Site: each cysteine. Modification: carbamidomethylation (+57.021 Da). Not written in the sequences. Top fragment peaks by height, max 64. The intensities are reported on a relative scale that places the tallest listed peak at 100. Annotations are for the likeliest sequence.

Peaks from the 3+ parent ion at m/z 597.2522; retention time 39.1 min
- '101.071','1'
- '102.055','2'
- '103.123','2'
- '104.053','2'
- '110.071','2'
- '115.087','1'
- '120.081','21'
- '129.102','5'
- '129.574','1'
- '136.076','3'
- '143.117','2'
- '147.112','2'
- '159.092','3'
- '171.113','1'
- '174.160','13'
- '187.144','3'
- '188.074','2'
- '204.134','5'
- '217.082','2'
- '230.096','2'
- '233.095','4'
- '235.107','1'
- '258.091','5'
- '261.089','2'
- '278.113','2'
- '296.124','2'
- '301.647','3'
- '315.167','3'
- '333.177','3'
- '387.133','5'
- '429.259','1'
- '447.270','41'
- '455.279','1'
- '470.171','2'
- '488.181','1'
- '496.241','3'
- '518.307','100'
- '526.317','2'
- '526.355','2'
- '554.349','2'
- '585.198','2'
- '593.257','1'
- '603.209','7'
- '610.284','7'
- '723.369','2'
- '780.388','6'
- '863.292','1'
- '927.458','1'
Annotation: y1 at 147.112, y2 at 204.134, y3 at 333.177, y4 at 496.241, y5 at 610.284, y6 at 723.369, y7 at 780.388, y8 at 927.458, b2 at 261.089, b7 at 863.292, y1-H2O at 129.102, y3-H2O at 315.167, y5-NH3 at 593.257, a2 at 233.095, int(EPC) at 387.133, int(PCET) at 488.181, int(PCETD) at 603.209, E immonium at 102.055, M immonium at 104.053, F immonium at 120.081, Y immonium at 136.076
Possible identities:
1. MEPCETDFGLNYEGK [99%]
PTMs: only the fixed ones
Precursor mass error: +0.7 ppm
Explained intensity: 31%
Precursor neutral mass: 1788.735 Da
Stretches of unproven order: M1-E2, P3-D7

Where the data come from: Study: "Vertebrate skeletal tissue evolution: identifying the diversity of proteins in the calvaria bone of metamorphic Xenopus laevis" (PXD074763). Organism: Xenopus laevis. Experimental condition: material: calvaria bone (frontoparietal); time: stage NF60 (metamorphic tadpole). Digestion enzyme: trypsin. The peptide ions were fragmented by HCD; the mass spectrometer was Q Exactive HF-X.